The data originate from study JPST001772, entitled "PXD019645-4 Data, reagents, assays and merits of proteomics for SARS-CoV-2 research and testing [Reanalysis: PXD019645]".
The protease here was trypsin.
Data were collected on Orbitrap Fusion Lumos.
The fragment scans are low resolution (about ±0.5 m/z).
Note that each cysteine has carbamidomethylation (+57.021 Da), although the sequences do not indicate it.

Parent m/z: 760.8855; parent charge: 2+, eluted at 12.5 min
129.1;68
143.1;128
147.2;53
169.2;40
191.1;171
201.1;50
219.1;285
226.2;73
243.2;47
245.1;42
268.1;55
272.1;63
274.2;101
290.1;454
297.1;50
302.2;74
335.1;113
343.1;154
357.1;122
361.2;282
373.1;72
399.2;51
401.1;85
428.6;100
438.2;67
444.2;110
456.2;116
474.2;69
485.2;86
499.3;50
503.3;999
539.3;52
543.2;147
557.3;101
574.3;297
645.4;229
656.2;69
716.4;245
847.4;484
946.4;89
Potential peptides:
#1 SMAALTVMAAAPAGMK (very high, 99%)
Calculated mass: 1519.7561 Da; Intensity explained: 74%; Neutral mass: 1519.756 Da
Peaks accounted for:
129.1;68 = y1-H2O
143.1;128 = none
147.2;53 = y1
169.2;40 = none
191.1;171 = a2
201.1;50 = b2-H2O
219.1;285 = b2
226.2;73 = none
243.2;47 = none
245.1;42 = none
268.1;55 = none
272.1;63 = b3-H2O
274.2;101 = none
290.1;454 = b3
297.1;50 = none
302.2;74 = none
335.1;113 = y3
343.1;154 = b4-H2O
357.1;122 = none
361.2;282 = b4
373.1;72 = none
399.2;51 = none
401.1;85 = none
428.6;100 = none
438.2;67 = none
444.2;110 = none
456.2;116 = b5-H2O
474.2;69 = b5
485.2;86 = y5-H2O
499.3;50 = none
503.3;999 = y5
539.3;52 = none
543.2;147 = none
557.3;101 = b6-H2O or y6-NH3
574.3;297 = y6
645.4;229 = y7
656.2;69 = none
716.4;245 = y8
847.4;484 = y9
946.4;89 = y10